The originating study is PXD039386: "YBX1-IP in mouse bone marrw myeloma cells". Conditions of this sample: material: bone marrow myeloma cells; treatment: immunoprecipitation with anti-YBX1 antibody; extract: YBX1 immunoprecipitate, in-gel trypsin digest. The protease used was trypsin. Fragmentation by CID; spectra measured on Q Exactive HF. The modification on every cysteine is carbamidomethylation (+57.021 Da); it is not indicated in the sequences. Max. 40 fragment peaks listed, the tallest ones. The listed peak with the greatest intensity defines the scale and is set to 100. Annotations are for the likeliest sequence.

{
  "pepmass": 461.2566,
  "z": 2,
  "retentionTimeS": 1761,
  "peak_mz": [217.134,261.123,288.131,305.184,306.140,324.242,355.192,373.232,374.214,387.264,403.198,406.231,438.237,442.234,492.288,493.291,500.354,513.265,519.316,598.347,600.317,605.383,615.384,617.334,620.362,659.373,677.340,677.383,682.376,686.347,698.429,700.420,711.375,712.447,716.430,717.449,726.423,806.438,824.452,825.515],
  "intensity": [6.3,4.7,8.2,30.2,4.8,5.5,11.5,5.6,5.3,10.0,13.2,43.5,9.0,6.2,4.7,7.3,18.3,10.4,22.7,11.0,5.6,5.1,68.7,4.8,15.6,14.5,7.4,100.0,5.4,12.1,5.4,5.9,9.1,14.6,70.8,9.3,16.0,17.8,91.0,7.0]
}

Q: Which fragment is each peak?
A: 217.13: a2 | 305.18: y3 | 403.20: b4 | 406.23: y4 | 519.32: y5 | 617.33: b6 | 620.36: y6 | 659.37: y7-H2O | 677.38: y7 | 686.35: b7-H2O | 806.44: y8-H2O | 824.45: y8

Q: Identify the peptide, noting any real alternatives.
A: PFGTITSAK
How sure: firm, 99%